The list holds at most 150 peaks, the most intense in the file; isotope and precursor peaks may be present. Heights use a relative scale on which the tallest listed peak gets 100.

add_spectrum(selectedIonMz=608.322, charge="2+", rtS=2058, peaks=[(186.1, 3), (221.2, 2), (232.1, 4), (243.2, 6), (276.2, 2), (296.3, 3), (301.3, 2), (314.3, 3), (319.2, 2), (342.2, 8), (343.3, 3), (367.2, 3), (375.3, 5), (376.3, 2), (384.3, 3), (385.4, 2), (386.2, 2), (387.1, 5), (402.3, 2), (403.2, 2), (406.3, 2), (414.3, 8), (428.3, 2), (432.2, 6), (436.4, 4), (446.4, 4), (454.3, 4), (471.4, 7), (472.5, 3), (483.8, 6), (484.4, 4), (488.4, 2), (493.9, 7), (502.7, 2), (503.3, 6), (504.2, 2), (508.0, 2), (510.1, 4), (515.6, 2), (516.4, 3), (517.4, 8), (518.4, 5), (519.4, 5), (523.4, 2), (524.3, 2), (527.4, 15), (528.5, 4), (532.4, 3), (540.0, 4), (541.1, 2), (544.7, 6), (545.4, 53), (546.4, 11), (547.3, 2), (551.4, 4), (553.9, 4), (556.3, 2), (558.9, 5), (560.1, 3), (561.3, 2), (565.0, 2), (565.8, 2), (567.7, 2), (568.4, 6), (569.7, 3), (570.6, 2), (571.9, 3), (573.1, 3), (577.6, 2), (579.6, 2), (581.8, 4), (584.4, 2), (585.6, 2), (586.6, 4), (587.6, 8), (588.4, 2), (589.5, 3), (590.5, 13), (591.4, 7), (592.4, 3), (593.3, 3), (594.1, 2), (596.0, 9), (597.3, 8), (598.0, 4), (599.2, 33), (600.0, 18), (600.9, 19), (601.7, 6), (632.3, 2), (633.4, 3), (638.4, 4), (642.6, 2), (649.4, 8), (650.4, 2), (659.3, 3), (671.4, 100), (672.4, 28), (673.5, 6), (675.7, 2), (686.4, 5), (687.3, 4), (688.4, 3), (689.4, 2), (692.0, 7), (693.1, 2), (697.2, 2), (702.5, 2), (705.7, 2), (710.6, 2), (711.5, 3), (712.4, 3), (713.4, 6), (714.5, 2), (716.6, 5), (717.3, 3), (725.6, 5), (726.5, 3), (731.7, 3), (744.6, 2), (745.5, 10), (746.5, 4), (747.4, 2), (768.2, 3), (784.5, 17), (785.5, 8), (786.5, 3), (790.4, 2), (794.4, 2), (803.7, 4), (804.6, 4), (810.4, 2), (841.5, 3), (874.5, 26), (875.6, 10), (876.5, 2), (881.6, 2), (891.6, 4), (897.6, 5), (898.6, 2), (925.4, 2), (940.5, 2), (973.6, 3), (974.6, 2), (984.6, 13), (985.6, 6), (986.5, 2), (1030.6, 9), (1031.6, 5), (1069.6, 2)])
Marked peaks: 503.3 [y_5], 671.4 [y_7], 784.5 [y_8], 897.6 [y_9], 984.6 [y_10], 232.1 [b_2], 432.2 [b_4], 545.4 [b_5], 713.4 [b_7], 1069.6 [b_11], 414.3 [b_4-H2O], 527.4 [b_5-H2O], 517.4 [a_5], 599.2 [parent-H2O²⁺], 504.2 [y_5 iso1], 528.5 [b_5-H2O iso1], 546.4 [b_5 iso1], 672.4 [y_7 iso1], 714.5 [b_7 iso1], 785.5 [y_8 iso1], 898.6 [y_9 iso1], 985.6 [y_10 iso1]
Peptide call: AC(cam)SLLPAPASTK [secure, 98%]
Molecular formula: C52H90N14O17S; Calculated monoisotopic mass: 1214.6329 Da; Intensity explained: 40%; Cleavages seen: 6 of 11; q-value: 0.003; Source protein: Prosaposin (Psap, P10960); Protein positions: 344-355; Taxon: Rattus norvegicus; Neutral mass: 1214.629 Da

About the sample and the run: In terms of species, the sample is from Rattus norvegicus. Sample details: material: neonatal rat cardiomyocytes, membrane protein fraction. Digestion protease: trypsin. MS/MS acquired on Orbitrap Fusion Lumos. Fragments were measured at unit resolution, so match them within 0.5 m/z.